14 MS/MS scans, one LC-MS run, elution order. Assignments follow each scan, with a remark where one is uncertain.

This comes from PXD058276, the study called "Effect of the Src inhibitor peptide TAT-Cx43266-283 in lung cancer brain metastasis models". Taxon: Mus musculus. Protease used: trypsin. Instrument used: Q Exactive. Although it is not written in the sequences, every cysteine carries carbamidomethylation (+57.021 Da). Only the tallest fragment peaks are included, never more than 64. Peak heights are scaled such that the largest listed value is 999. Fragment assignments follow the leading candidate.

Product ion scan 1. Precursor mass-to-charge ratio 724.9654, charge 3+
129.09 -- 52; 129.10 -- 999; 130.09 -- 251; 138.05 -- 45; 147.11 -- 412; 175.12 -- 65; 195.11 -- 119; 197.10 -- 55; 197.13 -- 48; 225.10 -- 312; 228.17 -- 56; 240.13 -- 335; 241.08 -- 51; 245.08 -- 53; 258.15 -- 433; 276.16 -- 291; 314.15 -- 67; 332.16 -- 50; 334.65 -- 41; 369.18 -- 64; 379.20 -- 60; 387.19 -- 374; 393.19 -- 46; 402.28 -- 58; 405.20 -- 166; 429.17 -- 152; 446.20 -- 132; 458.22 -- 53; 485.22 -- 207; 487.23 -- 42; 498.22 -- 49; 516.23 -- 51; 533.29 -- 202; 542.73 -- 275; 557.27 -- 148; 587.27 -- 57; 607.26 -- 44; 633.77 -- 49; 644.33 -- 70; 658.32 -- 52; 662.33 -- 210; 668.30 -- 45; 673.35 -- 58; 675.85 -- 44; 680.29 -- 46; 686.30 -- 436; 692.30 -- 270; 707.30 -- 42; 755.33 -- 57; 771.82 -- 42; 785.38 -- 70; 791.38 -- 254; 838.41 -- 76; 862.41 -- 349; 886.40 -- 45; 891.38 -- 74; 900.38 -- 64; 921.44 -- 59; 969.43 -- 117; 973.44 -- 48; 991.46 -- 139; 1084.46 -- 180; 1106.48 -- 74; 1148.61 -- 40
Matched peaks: nothing assigned
Best hit: no confident match
Neutral mass: 2171.874 Da

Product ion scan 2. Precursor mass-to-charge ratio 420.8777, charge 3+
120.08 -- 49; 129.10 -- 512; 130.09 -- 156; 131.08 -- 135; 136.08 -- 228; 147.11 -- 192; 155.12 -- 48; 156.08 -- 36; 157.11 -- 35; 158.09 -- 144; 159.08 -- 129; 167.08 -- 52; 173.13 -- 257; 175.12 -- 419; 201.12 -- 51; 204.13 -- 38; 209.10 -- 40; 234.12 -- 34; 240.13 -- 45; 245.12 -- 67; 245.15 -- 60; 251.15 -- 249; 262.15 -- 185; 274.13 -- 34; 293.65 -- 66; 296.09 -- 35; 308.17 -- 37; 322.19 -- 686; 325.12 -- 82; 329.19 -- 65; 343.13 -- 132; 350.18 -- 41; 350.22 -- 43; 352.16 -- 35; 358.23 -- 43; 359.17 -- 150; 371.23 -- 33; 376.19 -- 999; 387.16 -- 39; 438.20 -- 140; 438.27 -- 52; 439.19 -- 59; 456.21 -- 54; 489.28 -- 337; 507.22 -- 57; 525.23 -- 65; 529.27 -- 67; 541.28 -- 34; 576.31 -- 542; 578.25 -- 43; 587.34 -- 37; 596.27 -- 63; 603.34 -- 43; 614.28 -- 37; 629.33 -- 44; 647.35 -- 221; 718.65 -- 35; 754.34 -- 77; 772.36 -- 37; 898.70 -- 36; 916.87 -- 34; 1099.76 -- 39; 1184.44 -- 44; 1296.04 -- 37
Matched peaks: nothing assigned
Best hit: not identified
Neutral mass: 1259.611 Da

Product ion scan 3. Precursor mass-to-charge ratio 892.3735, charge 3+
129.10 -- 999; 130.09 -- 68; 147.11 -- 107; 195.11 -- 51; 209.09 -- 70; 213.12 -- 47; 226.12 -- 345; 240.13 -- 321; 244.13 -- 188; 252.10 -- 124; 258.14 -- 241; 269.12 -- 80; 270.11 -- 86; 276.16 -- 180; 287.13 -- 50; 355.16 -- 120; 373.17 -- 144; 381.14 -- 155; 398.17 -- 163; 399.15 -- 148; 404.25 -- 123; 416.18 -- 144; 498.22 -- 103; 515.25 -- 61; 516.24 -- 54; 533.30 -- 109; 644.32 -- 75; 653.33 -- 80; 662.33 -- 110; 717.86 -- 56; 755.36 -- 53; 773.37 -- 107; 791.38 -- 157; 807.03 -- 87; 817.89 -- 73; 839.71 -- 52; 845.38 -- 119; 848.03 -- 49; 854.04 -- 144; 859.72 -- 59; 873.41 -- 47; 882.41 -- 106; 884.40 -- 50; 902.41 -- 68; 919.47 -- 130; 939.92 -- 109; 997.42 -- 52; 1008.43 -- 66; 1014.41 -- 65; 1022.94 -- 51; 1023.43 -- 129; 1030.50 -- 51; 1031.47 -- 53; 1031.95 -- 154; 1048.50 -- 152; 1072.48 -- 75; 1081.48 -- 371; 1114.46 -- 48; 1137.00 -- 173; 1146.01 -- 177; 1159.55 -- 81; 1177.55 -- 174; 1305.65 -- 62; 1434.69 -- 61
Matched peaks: y1-18 (129.10) | y1-17 (130.09) | y1 (147.11) | b2-18 (240.13) | b2 (258.14) | b6^2 (287.13) | b5 (516.24) | y7-17 (644.32) | prec-98^3 (859.72) | y19-98^2 (1031.47)
Best hit: KESGNGTLSRACLDDS[Phospho]Y[Phospho]ASGEGLK
Reliability: 10%
Other candidates: KESGNGTLSRACLDDS[Phospho]YAS[Phospho]GEGLK, probability 10%; KESGNGTLSRACLDDSY[Phospho]AS[Phospho]GEGLK, probability 5%; KESGNGTLS[Phospho]RACLDDSY[Phospho]ASGEGLK, probability 5%
Neutral mass: 2674.099 Da

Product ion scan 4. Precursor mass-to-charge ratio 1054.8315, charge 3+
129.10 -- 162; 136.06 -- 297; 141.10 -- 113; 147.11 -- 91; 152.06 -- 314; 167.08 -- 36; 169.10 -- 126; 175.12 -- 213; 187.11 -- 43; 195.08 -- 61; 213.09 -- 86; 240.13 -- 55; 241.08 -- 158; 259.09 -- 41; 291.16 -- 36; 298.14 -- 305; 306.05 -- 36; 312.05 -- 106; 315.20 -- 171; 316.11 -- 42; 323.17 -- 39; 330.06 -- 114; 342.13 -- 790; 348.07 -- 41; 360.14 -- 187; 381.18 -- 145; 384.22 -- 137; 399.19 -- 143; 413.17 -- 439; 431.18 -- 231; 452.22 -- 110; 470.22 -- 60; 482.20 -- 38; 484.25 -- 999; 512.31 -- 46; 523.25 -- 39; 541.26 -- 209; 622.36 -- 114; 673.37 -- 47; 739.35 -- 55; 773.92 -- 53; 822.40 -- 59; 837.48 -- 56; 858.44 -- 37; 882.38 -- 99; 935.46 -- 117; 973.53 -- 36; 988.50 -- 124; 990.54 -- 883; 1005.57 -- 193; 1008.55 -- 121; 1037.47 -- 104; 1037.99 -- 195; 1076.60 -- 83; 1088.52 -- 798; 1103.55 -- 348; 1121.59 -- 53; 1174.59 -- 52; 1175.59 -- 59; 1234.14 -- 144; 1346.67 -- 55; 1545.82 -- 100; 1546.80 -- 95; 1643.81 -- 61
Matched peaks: nothing assigned
Best hit: not identified
Neutral mass: 3161.473 Da

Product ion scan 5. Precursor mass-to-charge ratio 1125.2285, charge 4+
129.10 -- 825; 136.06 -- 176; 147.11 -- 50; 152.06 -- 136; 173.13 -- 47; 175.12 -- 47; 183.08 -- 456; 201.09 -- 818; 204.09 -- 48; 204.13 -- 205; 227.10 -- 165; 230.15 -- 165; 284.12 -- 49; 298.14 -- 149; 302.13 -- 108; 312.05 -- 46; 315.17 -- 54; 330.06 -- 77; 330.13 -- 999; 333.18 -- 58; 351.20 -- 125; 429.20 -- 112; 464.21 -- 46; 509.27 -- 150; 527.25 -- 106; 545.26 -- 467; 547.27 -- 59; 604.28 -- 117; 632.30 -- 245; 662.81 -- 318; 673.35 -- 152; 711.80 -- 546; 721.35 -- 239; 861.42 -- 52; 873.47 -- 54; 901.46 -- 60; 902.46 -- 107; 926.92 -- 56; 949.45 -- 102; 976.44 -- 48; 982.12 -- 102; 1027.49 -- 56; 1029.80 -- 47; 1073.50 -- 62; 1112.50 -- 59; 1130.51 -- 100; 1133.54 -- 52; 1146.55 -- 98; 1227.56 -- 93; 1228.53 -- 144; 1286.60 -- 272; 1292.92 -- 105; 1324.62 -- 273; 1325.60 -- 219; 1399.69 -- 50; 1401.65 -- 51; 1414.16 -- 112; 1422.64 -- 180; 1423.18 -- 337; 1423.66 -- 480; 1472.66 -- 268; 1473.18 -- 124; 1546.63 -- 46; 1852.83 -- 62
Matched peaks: nothing assigned
Best hit: no reliable match
Neutral mass: 4496.885 Da

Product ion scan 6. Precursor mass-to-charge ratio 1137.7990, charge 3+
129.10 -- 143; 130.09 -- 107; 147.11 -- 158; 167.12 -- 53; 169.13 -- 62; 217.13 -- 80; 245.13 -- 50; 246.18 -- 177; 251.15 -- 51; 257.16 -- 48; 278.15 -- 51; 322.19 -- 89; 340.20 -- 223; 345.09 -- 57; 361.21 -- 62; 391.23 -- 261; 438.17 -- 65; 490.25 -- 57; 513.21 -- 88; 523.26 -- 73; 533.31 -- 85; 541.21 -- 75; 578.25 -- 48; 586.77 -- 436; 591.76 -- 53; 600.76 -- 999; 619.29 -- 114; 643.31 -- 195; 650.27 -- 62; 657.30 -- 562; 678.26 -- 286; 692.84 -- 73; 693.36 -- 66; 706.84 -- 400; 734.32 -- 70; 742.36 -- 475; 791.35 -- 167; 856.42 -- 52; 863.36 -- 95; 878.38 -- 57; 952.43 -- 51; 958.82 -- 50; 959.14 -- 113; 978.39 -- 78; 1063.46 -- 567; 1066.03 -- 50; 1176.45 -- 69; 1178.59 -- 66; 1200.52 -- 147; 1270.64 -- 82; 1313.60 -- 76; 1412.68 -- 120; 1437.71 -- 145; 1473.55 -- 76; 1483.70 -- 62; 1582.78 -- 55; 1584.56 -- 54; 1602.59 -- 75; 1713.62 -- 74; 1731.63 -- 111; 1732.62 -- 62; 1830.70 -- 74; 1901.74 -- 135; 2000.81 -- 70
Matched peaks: nothing assigned
Best hit: unassigned
Neutral mass: 3410.375 Da

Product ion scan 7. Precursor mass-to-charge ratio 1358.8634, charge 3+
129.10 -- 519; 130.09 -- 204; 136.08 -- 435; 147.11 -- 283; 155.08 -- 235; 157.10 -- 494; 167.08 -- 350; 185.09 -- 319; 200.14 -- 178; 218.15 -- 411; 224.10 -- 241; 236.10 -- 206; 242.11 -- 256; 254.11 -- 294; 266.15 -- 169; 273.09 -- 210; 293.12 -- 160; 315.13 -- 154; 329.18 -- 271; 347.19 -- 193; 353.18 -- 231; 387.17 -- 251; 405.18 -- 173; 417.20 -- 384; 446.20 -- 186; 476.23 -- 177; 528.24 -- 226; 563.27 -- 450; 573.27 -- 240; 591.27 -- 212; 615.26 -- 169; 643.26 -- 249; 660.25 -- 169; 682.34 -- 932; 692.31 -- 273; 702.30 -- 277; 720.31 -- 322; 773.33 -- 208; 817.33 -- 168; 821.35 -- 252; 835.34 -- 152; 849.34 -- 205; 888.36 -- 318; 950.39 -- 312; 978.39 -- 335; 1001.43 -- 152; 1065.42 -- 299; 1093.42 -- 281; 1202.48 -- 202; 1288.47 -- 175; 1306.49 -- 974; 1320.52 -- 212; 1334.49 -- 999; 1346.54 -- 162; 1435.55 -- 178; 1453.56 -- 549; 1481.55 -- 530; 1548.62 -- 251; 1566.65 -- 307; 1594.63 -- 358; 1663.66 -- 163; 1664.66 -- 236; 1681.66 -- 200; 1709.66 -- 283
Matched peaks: nothing assigned
Best hit: unidentified
Neutral mass: 4073.568 Da

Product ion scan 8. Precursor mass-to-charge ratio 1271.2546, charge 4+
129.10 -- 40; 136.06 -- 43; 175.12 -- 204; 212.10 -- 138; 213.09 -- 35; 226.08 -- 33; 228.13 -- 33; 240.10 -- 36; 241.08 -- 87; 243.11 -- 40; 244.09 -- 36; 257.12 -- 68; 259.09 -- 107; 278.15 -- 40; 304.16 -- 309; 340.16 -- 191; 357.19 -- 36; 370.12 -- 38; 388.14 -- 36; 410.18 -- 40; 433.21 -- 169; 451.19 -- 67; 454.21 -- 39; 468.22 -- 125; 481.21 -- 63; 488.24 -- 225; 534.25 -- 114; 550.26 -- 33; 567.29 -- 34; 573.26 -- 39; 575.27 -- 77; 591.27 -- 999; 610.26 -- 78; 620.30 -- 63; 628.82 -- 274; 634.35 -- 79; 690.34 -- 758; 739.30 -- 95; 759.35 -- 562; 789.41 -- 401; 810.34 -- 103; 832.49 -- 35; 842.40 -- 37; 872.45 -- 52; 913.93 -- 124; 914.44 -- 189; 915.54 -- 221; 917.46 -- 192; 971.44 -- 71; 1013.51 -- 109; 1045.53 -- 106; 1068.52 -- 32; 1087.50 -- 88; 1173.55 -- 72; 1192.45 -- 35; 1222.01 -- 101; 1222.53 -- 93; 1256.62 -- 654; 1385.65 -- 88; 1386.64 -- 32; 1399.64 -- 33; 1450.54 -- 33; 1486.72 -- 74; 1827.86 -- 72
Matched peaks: nothing assigned
Best hit: no reliable match
Neutral mass: 5080.989 Da

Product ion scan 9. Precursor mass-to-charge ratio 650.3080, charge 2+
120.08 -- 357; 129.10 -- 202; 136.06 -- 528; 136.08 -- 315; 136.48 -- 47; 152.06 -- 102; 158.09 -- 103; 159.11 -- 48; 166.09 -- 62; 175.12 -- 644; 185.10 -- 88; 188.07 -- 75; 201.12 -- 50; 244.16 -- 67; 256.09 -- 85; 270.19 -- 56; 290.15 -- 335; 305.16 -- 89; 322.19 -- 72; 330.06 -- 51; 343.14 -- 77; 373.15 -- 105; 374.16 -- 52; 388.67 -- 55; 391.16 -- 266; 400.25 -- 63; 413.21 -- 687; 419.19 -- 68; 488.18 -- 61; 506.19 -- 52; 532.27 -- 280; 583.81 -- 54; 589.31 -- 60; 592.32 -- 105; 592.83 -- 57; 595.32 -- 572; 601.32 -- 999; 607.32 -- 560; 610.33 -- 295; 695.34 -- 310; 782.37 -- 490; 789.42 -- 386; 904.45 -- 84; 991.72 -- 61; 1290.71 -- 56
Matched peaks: y1-17 (158.09) | y1 (175.12) | y2 (290.15) | y5 (532.27) | b6 (601.32)
Best hit: KQSGLSS[Phospho]GGKDR
Reliability: 10%
Other candidates: KQS[Phospho]GLSSGGKDR, probability 10%; KQSGLS[Phospho]SGGKDR, probability 10%
Neutral mass: 1298.601 Da

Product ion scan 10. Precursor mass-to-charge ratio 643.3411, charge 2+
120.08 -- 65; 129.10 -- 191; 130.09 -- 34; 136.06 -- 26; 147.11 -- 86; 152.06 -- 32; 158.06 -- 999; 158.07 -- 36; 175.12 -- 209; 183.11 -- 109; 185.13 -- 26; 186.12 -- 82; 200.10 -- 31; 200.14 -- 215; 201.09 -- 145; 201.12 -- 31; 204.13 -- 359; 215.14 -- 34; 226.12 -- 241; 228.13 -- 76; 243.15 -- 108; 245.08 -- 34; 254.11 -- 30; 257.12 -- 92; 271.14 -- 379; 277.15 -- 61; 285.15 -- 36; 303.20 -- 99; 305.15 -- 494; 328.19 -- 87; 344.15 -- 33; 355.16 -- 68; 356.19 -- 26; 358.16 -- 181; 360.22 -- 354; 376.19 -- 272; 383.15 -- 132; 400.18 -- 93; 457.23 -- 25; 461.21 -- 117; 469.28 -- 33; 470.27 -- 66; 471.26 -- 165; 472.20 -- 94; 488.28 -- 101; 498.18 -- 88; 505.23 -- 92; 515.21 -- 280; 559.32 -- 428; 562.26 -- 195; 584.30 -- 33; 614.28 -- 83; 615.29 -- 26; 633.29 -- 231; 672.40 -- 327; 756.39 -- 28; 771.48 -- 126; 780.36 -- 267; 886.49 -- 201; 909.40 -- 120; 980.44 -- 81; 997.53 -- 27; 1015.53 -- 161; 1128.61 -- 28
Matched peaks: nothing assigned
Best hit: no confident match
Neutral mass: 1284.668 Da

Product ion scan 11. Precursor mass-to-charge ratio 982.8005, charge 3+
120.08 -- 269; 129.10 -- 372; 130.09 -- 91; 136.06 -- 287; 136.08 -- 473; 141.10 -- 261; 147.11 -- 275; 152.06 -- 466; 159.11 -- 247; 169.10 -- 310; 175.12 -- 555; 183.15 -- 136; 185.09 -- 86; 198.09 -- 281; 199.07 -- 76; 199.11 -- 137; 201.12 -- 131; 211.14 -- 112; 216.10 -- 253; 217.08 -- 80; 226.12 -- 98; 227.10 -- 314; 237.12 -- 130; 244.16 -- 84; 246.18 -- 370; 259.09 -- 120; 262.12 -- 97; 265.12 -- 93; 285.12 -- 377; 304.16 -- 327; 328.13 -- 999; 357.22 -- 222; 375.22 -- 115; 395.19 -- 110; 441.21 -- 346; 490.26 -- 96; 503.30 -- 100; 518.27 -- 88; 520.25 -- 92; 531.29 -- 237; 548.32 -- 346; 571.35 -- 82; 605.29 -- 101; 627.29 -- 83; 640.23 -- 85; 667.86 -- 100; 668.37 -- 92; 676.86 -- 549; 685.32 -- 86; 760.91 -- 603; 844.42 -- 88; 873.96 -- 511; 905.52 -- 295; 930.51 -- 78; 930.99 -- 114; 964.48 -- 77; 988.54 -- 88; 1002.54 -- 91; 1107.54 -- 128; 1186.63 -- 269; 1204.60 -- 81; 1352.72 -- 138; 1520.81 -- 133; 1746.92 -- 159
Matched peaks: nothing assigned
Best hit: no confident match
Neutral mass: 2945.380 Da

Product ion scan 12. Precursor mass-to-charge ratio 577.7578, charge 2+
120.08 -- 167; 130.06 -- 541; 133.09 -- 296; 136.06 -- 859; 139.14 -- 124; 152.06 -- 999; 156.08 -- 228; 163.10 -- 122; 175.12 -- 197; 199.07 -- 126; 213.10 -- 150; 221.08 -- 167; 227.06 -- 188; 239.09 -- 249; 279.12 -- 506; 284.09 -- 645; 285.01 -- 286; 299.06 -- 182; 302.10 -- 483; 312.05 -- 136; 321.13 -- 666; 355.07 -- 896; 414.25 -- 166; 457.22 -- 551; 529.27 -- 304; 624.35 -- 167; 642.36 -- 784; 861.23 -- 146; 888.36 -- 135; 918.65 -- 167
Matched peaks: nothing assigned
Best hit: not identified
Neutral mass: 1153.501 Da

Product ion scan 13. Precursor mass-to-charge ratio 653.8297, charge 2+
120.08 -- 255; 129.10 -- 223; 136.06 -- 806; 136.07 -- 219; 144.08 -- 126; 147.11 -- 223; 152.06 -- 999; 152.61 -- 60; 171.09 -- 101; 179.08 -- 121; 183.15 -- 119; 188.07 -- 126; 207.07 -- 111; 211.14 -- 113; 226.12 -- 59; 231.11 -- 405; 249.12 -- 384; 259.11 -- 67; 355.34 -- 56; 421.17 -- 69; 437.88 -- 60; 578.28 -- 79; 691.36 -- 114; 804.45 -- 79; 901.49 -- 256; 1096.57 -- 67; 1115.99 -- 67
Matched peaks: immonium F (120.08) | y1-18 (129.10) | y1 (147.11) | a2 (249.12) | b2-18 (259.11) | y4 (578.28) | y5 (691.36) | y6 (804.45) | y7 (901.49)
Best hit: EFEPLLNWMK
Reliability: 95%
Other candidates: -
Calculated mass: 1305.6427 Da | Source protein: Endoplasmin (Hsp90b1, P08113) | Neutral mass: 1305.645 Da

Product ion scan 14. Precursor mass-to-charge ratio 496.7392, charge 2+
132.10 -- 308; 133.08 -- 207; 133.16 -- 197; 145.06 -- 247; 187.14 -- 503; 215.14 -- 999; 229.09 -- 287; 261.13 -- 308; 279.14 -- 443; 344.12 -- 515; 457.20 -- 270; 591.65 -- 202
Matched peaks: y1 (132.10) | a2 (187.14) | b2 (215.14)
Best hit: LTDSCVQGI
Reliability: 50%
Other candidates: -
Neutral mass: 991.464 Da